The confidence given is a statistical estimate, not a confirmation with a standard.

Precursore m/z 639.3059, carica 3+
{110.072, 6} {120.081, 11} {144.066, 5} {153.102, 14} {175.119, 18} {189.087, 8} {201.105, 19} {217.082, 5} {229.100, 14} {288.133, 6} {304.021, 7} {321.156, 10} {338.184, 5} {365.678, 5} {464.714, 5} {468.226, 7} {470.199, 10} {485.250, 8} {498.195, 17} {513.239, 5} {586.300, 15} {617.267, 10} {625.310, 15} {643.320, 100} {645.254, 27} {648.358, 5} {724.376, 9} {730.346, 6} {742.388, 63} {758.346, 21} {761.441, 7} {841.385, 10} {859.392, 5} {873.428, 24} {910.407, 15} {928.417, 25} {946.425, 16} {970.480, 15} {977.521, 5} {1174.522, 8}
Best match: DTSGHFITSPMVGTFYR - almost certain
Chemical formula: C86H126N22O26S
Error: +1.3 ppm
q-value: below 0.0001
Order not shown by the fragments: D1-T2, S3-H5, F6-I7
Annotated peaks:
| m/z | ion |
|---|---|
| 110.07 | imm. H |
| 120.08 | imm. F |
| 175.12 | y1 |
| 189.09 | a2 |
| 201.11 | int(PM-CO) |
| 217.08 | b2 |
| 229.10 | int(PM) |
| 321.16 | y2-NH3 |
| 338.18 | y2 |
| 464.71 | b9-H2O++ |
| 468.23 | y3-NH3 |
| 470.20 | a5 |
| 485.25 | y3 |
| 498.20 | b5 |
| 513.24 | b10-H2O++ |
| 586.30 | y4 |
| 625.31 | y5-H2O |
| 643.32 | y5 |
| 724.38 | y6-H2O |
| 730.35 | a7 |
| 742.39 | y6 |
| 758.35 | b7 |
| 841.39 | b8-H2O |
| 859.39 | b8 |
| 873.43 | y7 |
| 928.42 | b9-H2O |
| 946.43 | b9 |
| 970.48 | y8 |
| 1174.52 | b11 |

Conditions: Sample source (organism): Helicobacter cinaedi CCUG 18818 = ATCC BAA-847. Proteome of Helicobacter cinaedi strain BAA-847 was profiled under standard culture conditions and after 24 h infection of M1-type macrophages derived from donor blood, to find proteins linked to pathogenicity and foam cell formation. Sample conditions: strain: ATCC BAA-847. The protein sample was treated with trypsin for digestion. Data were collected on Q Exactive HF.